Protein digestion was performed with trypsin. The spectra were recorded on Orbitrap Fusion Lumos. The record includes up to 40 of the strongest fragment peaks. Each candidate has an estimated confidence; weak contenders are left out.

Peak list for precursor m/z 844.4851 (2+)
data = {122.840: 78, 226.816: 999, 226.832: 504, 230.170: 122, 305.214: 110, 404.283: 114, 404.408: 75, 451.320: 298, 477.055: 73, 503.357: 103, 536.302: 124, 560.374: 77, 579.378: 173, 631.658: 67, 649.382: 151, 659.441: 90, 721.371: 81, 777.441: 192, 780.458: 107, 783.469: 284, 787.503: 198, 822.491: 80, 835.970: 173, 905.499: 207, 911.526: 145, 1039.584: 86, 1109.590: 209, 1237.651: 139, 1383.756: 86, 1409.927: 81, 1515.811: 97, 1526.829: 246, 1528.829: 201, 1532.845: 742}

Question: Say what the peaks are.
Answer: 451.320 = y1; 579.378 = y2; 783.469 = y4; 911.526 = y5; 1039.584 = y6; 536.302 = b3; 649.382 = b4; 777.441 = b5; 905.499 = b6; 1109.590 = b8; 1237.651 = b9; 835.970 = precursor-NH3(2+); 305.214 = tag ion

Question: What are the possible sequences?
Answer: {"[TMTpro]-GSSLQQGFQK[TMTpro]": 0.99}

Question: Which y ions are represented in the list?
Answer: y1, y2, y4, y5 and y6.